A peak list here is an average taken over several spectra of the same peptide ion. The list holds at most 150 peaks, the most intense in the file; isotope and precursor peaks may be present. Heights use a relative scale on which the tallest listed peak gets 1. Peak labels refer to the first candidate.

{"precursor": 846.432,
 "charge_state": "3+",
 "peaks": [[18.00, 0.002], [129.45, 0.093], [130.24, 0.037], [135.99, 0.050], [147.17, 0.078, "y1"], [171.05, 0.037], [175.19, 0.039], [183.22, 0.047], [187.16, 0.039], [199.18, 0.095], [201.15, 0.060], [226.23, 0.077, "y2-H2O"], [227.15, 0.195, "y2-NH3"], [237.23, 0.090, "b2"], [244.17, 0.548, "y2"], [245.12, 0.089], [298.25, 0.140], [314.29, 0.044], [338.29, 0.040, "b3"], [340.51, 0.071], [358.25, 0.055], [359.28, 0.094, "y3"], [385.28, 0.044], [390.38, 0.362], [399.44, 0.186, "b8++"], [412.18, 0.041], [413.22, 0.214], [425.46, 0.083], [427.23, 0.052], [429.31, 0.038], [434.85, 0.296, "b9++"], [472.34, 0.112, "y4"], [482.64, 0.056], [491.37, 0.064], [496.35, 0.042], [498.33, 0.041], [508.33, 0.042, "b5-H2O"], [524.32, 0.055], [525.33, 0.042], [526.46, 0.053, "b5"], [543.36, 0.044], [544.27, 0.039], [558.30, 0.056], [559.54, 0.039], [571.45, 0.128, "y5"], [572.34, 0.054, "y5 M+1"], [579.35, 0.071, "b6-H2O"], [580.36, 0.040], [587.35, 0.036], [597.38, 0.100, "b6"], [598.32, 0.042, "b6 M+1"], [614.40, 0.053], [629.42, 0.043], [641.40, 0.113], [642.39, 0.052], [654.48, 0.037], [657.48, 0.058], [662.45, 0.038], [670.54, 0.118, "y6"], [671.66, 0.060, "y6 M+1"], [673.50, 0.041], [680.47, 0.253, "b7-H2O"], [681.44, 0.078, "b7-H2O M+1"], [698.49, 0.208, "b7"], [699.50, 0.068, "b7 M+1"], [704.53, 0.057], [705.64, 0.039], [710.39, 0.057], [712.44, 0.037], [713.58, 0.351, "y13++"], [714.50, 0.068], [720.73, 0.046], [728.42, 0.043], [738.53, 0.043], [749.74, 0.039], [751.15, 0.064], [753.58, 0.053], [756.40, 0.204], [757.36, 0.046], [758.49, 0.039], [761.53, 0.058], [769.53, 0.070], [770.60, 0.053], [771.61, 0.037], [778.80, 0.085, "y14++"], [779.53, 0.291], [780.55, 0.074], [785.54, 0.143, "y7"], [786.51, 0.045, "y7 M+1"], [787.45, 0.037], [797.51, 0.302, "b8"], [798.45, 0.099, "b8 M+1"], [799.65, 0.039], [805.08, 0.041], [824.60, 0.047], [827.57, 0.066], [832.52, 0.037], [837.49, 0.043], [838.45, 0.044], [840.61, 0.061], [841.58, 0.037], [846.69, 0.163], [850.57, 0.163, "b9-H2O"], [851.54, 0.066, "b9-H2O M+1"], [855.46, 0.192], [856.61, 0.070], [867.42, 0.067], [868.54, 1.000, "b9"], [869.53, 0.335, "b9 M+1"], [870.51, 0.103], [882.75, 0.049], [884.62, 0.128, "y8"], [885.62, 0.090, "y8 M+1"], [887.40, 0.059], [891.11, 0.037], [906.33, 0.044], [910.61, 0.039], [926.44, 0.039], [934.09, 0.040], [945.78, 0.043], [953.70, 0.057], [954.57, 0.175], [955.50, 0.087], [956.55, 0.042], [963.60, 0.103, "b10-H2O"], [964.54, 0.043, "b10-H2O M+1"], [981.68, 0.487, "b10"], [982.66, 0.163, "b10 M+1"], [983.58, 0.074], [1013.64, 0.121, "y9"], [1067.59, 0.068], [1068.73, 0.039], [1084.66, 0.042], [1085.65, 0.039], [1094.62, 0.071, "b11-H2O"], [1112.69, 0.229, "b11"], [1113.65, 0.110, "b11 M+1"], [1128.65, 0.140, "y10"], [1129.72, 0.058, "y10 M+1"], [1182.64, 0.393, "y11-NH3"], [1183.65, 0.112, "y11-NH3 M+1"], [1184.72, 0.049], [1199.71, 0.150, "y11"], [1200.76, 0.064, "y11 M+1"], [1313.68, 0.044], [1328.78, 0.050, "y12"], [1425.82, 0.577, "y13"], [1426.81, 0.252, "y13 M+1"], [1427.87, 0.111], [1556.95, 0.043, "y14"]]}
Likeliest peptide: VHTSTATVAIMPEADEVDVVIDPK
P(correct): 99%
Also possible: -
PTMs: none
Molecular formula: C110H181N27O39S
Matched intensity: 58%
Residues the ladder does not order: V1-H2, S4-T5

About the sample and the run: Species of origin: Zea mays. The data were collected using HCD fragmentation. Low-resolution MS/MS; allow 0.5 m/z on fragment masses.